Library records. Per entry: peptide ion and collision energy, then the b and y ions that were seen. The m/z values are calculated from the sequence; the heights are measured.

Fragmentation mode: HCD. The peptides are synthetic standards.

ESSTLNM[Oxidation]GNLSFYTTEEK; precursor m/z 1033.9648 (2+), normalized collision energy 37
147.113	34	y1
217.082	17	b2
276.155	61	y2
405.198	21	y3
506.246	92	y4
518.246	7	b5
607.293	100	y5
770.357	79	y6
779.324	6	b7
917.425	52	y7
1004.457	73	y8
1117.541	23	y9
1231.584	8	y10
1288.606	32	y11

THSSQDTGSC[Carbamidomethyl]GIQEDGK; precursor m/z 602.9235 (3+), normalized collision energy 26
147.113	2	y1
204.134	18	y2
239.114	14	b2
288.635	6	y5 2+
319.161	16	y3
326.146	2	b3
328.635	6	b6 2+
345.177	4	y6 2+
373.688	3	y7 2+
379.159	19	b7 2+
407.670	14	b8 2+
413.178	1	b4
448.204	29	y4
451.186	20	b9 2+
453.703	40	y8 2+
497.219	19	y9 2+
525.730	8	y10 2+
531.201	7	b10 2+
541.237	10	b5
559.712	14	b11 2+
576.262	78	y5
616.254	8	b12 2+
656.263	27	b6
680.283	4	b13 2+
689.346	18	y6
744.805	4	b14 2+
746.368	100	y7
757.311	16	b7
784.828	1	y15 2+
802.318	2	b15 2+
814.333	28	b8
901.365	23	b9
906.399	47	y8
993.431	18	y9
1050.452	27	y10
1061.395	6	b10
1118.417	21	b11
1151.500	2	y11
1231.501	6	b12

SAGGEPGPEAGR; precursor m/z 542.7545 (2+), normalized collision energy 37
159.076	13	b2
175.119	3	y1
216.098	7	b3
232.140	3	y2
273.119	8	b4
293.651	2	y6 2+
303.178	9	y3
342.177	34	y7 2+
402.162	4	b5
432.220	2	y4
529.273	10	y5
586.294	15	y6
683.347	100	y7
812.390	2	y8
869.411	3	y9
926.433	11	y10

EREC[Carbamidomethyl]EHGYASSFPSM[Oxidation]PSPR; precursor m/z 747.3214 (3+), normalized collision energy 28
272.172	2	y2
394.192	29	y7 2+
421.167	20	b6 2+
449.677	42	b7 2+
456.257	17	y4
467.726	8	y8 2+
531.209	58	b8 2+
566.727	64	b9 2+
603.292	3	y5
610.243	30	b10 2+
653.759	26	b11 2+
690.324	11	y6
727.294	35	b12 2+
768.849	4	y14 2+
787.377	100	y7
819.336	1	b14 2+
841.326	10	b6
892.854	6	b15 2+
898.347	6	b7
934.445	17	y8
1021.477	16	y9
1061.411	1	b8
1108.509	23	y10
1132.448	1	b9
1179.546	16	y11
1306.512	1	b11
1342.610	3	y12
1399.631	4	y13
1453.580	8	b12

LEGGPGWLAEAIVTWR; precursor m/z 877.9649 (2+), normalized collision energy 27
175.119	8	y1
243.134	8	b2
300.155	3	b3
357.177	6	b4
361.198	11	y2
462.246	36	y3
511.251	7	b6
561.314	32	y4
622.843	2	y10 2+
674.398	19	y5
697.330	27	b7
699.880	67	y12 2+
728.391	17	y13 2+
745.436	29	y6
756.902	22	y14 2+
810.414	17	b8
821.423	6	y15 2+
874.478	38	y7
881.452	7	b9
945.515	95	y8
1010.494	4	b10
1058.599	100	y9
1081.531	6	b11
1194.615	5	b12
1244.679	16	y10
1293.684	4	b13
1301.700	8	y11
1398.753	14	y12
1455.774	2	y13
1512.796	9	y14

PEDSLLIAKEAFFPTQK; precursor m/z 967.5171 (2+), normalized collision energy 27
147.113	5	y1
227.103	9	b2
275.171	13	y2
342.130	33	b3
376.219	5	y3
429.162	15	b4
473.272	100	y4
542.246	30	b5
620.340	34	y5
655.330	61	b6
696.898	3	y12 2+
753.440	2	y13 2+
767.409	14	y6
768.414	32	b7
779.911	1	b14 2+
796.956	16	y14 2+
830.435	2	b15 2+
838.446	14	y7
839.451	22	b8
854.469	16	y15 2+
894.464	4	b16 2+
918.991	5	y16 2+
1095.583	36	y9
1096.589	22	b10
1166.620	73	y10
1167.626	35	b11
1279.704	50	y11
1314.694	20	b12
1392.789	30	y12
1461.762	45	b13
1505.873	4	y13
1592.905	3	y14
1659.863	7	b15
1707.932	3	y15

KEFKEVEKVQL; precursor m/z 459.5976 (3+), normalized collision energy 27
132.102	66	y1
258.145	11	b2
260.160	18	y2
267.158	4	b4 2+
331.679	22	b5 2+
358.221	15	y6 2+
359.229	7	y3
381.213	25	b6 2+
405.213	36	b3
422.742	3	y7 2+
445.735	25	b7 2+
486.790	16	y8 2+
487.324	19	y4
509.782	15	b8 2+
533.308	26	b4
559.316	44	b9 2+
560.324	55	y9 2+
616.366	93	y5
623.346	52	b10 2+
624.845	100	y10 2+
662.351	10	b5
715.435	34	y6
761.419	5	b6
844.477	14	y7
890.462	7	b7
1018.557	1	b8
1117.625	4	b9

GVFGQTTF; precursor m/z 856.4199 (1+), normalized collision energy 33
157.097	53	b2
166.086	32	y1
267.134	59	y2
304.166	100	b3
361.187	83	b4
368.182	37	y3
489.246	38	b5
496.240	13	y4
553.262	9	y5
590.293	29	b6
691.341	9	b7
700.330	13	y6